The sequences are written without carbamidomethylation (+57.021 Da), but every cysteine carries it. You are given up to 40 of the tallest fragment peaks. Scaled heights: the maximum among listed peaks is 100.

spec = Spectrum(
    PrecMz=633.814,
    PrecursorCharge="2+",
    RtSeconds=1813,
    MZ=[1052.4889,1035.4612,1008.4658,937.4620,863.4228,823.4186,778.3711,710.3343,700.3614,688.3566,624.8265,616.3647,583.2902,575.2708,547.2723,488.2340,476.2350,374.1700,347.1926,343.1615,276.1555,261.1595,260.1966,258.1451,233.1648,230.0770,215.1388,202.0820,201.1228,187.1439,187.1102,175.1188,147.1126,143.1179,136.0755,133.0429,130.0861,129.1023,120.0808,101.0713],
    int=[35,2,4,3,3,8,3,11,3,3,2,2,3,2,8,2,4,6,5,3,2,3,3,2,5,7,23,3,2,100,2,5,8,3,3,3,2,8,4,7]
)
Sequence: TLN(deam)NLYAEAEK
Match confidence: probable, 95%
Calculated monoisotopic mass: 1265.6139 Da
Protein: Golgin subfamily A member 7 (GOLGA7, Q7Z5G4)
Residues: 49-59
Organism: Homo sapiens
Precursor neutral mass: 1265.613 Da
Residues whose order the peaks leave open: none
Peak identities: [(187.1439, "a2"), (1052.4889, "y9"), (215.1388, "b2"), (710.3343, "y6"), (147.1126, "y1"), (823.4186, "y7"), (129.1023, "y1-H2O"), (547.2723, "y5"), (230.0770, "internal N(deam)N"), (347.1926, "y3"), (476.2350, "y4"), (343.1615, "internal LN(deam)N"), (202.0820, "internal N(deam)N-CO"), (937.4620, "y8"), (583.2902, "y10++"), (136.0755, "imm Y"), (276.1555, "y2"), (258.1451, "y2-H2O"), (1035.4612, "y9-NH3"), (130.0861, "y1-NH3")]

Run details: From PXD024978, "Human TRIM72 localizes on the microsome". Source organism: Homo sapiens. The study asks which vesicles human TRIM72 binds when it is overexpressed in cells. Strep-tagged human TRIM72 was expressed in HEK293T cells and affinity purified, and the microvesicle-containing size exclusion fraction was profiled by proteomics, followed by gene ontology analysis. There is one run and no group comparison. Sample conditions: strain: HEK293T; material: TRIM72-bound microvesicle fraction (size exclusion chromatography); genotype: overexpression of 2xStrep-tagged human TRIM72; time: 48 h after transfection; extract: streptactin affinity purification and size exclusion fraction, FASP digest. Protein cleavage by trypsin. MS instrument: Q Exactive | fragmentation: HCD.